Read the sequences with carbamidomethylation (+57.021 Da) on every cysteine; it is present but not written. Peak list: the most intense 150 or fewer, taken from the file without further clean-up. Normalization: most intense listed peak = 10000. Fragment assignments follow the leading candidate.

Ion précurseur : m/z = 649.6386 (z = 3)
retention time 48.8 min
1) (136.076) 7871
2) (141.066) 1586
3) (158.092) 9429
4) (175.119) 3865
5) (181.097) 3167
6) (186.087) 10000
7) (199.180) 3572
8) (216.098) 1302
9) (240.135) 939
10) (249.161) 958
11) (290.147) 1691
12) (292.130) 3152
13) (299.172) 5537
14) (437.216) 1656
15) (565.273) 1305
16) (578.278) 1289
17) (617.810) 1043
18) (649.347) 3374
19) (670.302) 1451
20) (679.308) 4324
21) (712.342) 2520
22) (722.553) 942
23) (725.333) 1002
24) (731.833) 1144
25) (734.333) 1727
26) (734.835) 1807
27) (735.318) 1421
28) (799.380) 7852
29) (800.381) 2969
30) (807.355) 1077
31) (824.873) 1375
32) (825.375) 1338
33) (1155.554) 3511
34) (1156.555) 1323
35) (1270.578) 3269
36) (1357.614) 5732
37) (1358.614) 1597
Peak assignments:
* 175.12 = y1 +R
* 290.15 = y2 +D
* 437.22 = y3 +F
* 565.27 = y4 +Q
* 712.34 = y5 +F
* 799.38 = y6 +S
* 1155.55 = y9 +GGK(+114.04)
* 578.28 = y9^2
* 1270.58 = y10 +D
* 1357.61 = y11 +S
* 679.31 = y11^2
* 824.87 = y13^2 +YQ
* 186.09 = b2 +NA
* 299.17 = b3 +I
* 670.30 = y11-H2O^2
* 734.33 = y12-H2O^2
* 158.09 = a2
* 216.10 = int(QS)
* 292.13 = int(YQ)
* 136.08 = immonium Y
* 734.84 = y12-H2O^2 iso1
* 800.38 = y6 iso1
* 825.38 = y13^2 iso1
* 1156.56 = y9 iso1
* 1358.61 = y11 iso1
Putative IDs:
* NAIYQSDGGK(+114.04)SFQFDR (confidence 0.99)
Formula: C84H123N25O29
Monoisotopic mass: 1945.8919 Da
Mass error: +1.1 ppm
Protein: Centromere-associated protein E (Cenpe, Q6RT24)
Protein positions: 36-51
Observed mass: 1945.894 Da

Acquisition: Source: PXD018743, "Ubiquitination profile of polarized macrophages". Derived from Mus musculus. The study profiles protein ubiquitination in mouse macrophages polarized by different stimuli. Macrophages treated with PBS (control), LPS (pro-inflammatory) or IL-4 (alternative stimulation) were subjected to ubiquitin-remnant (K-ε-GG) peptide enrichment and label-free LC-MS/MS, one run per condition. Urea lysis, DTT reduction, iodoacetamide alkylation, trypsin digestion, C18 desalting, K-ε-GG antibody enrichment (PTMScan); nanoLC on 30 cm C18 column, Q Exactive Plus data-dependent top 10, positive mode. Conditions of this sample: material: macrophages; treatment: vehicle (PBS); extract: K-ε-GG ubiquitin remnant peptide enrichment. The peptides result from digestion with trypsin. For these spectra the fragmentation method was HCD.